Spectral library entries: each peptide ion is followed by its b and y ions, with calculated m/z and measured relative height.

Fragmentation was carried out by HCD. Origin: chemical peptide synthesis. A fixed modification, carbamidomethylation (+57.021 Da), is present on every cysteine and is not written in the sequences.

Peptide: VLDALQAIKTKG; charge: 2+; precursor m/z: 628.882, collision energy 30
204.134 21% [y2], 213.160 59% [b2], 305.182 27% [y3], 328.187 58% [b3],
399.224 53% [b4], 433.277 45% [y4], 465.293 17% [y9 2+], 512.308 16% [b5],
522.806 37% [y10 2+], 546.361 24% [y5], 579.348 40% [y11 2+], 591.366 8% [b11 2+],
617.398 43% [y6], 640.366 7% [b6], 711.404 17% [b7], 745.457 56% [y7],
858.541 46% [y8], 929.578 28% [y9], 1044.605 100% [y10], 1053.630 10% [b10],
1157.689 8% [y11]

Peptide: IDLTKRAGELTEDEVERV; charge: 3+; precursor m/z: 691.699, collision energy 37
118.086 8% [y1], 229.118 100% [b2], 274.187 24% [y2], 342.202 14% [b3],
403.230 24% [y3], 492.777 8% [b9 2+], 502.298 34% [y4], 545.275 5% [y9 2+],
631.341 54% [y5], 746.368 52% [y6], 751.876 11% [y13 2+], 786.399 7% [b14 2+],
815.923 20% [y14 2+], 866.447 82% [y15 2+], 875.411 44% [y7], 922.989 79% [y16 2+],
976.458 45% [y8], 980.503 22% [y17 2+], 984.547 23% [b9], 1089.542 8% [y9],
1275.606 9% [y11]

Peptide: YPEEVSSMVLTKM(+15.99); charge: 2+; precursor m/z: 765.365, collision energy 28
166.053 26% [y1], 261.123 26% [b2], 294.148 48% [y2], 390.166 19% [b3],
395.196 48% [y3], 508.280 32% [y4], 519.209 29% [b4], 607.348 13% [y5],
618.277 26% [b5], 683.833 100% [y12 2+], 705.309 6% [b6], 738.389 6% [y6],
825.421 16% [y7], 912.453 45% [y8], 923.382 10% [b8], 1011.521 23% [y9],
1022.450 19% [b9], 1135.534 10% [b10], 1140.564 16% [y10], 1236.582 6% [b11],
1269.606 23% [y11], 1366.659 3% [y12]

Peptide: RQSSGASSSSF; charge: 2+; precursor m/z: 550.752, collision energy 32
166.086 100% [y1], 253.118 86% [y2], 285.167 3% [b2], 294.148 9% [b6 2+],
337.664 19% [b7 2+], 340.150 5% [y3], 381.180 2% [b8 2+], 424.696 1% [b9 2+],
514.214 2% [y5], 516.253 16% [b5], 587.290 71% [b6], 674.322 57% [b7],
761.354 64% [b8], 848.386 74% [b9], 935.418 55% [b10]

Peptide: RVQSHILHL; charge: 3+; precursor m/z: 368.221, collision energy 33
132.102 24% [y1], 192.621 2% [b3 2+], 256.177 19% [b2], 269.161 46% [y2],
304.667 71% [b5 2+], 316.698 5% [y5 2+], 361.209 24% [b6 2+], 382.245 14% [y3],
384.235 23% [b3], 417.751 6% [b7 2+], 471.267 36% [b4], 486.280 2% [b8 2+],
495.329 6% [y4], 608.326 100% [b5], 632.388 2% [y5], 719.420 1% [y6],
721.410 22% [b6], 834.494 28% [b7]

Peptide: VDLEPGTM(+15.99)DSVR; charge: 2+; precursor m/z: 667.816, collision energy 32
175.119 5% [y1], 215.103 22% [b2], 328.187 23% [b3], 361.219 10% [y3],
439.705 66% [y8 2+], 457.229 7% [b4], 476.246 4% [y4], 623.282 4% [y5],
724.329 3% [y6], 781.351 13% [y7], 878.404 100% [y8], 1007.446 7% [y9],
1120.530 2% [y10], 1235.557 2% [y11]

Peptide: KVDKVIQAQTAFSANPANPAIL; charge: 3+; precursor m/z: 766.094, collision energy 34
132.102 22% [y1], 228.171 7% [b2], 245.186 62% [y2], 343.198 20% [b3],
413.276 42% [y4], 441.774 4% [b8 2+], 471.293 13% [b4], 505.803 7% [b9 2+],
556.327 9% [b10 2+], 570.361 22% [b5], 591.846 27% [b11 2+], 598.356 11% [y6],
665.380 18% [b12 2+], 683.445 27% [b6], 708.896 11% [b13 2+], 744.414 27% [b14 2+],
801.436 100% [b15 2+], 811.504 18% [b7], 849.962 7% [b16 2+], 882.541 18% [b8],
885.481 9% [b17 2+], 942.502 13% [b18 2+], 1010.599 16% [b9], 1111.647 9% [b10],
1182.684 16% [b11], 1329.753 9% [b12], 1487.822 9% [b14], 1601.865 16% [b15]

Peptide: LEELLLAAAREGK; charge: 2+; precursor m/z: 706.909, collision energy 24
147.113 3% [y1], 204.134 17% [y2], 243.134 20% [b2], 372.177 36% [b3],
485.261 36% [b4], 489.278 11% [y4], 521.324 8% [y10 2+], 560.315 24% [y5],
585.846 36% [y11 2+], 598.345 43% [b5], 631.352 48% [y6], 650.367 10% [y12 2+],
702.389 100% [y7], 711.429 22% [b6], 782.466 12% [b7], 815.473 89% [y8],
853.503 3% [b8], 928.557 38% [y9], 1041.641 15% [y10], 1080.641 4% [b10],
1170.684 13% [y11], 1209.684 9% [b11]

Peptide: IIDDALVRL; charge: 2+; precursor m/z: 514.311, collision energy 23
227.175 28% [b2], 288.203 4% [y2], 342.202 5% [b3], 387.271 5% [y3],
448.764 6% [b8 2+], 457.229 3% [b4], 457.769 3% [y8 2+], 500.355 6% [y4],
528.266 3% [b5], 571.393 7% [y5], 641.350 1% [b6], 686.420 9% [y6],
801.446 100% [y7], 896.520 1% [b8], 914.531 14% [y8]

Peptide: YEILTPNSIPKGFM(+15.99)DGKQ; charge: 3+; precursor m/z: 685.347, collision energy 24
147.076 17% [y1], 293.113 100% [b2], 332.193 7% [y3], 406.197 32% [b3],
512.250 8% [y9 2+], 519.281 7% [b4], 612.308 5% [y11 2+], 620.329 8% [b5],
657.359 3% [b12 2+], 669.330 2% [y12 2+], 717.856 69% [y13 2+], 768.380 56% [y14 2+],
824.922 58% [y15 2+], 881.464 68% [y16 2+], 945.985 10% [y17 2+], 1023.493 12% [y9]

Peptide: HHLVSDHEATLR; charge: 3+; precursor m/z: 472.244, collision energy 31
138.066 4% [b2 2+], 175.119 32% [y1], 275.125 72% [b2], 288.203 4% [y2],
345.172 18% [b6 2+], 363.698 56% [y6 2+], 388.209 14% [b3], 389.251 22% [y3],
413.701 26% [b7 2+], 421.212 12% [y7 2+], 460.288 100% [y4], 464.728 36% [y8 2+],
478.223 22% [b8 2+], 487.278 8% [b4], 513.741 6% [b9 2+], 514.262 44% [y9 2+],
570.804 70% [y10 2+], 574.310 6% [b5], 589.330 100% [y5], 639.333 54% [y11 2+],
689.337 44% [b6], 726.389 24% [y6], 841.416 6% [y7], 928.448 36% [y8],
1027.517 26% [y9], 1140.601 6% [y10]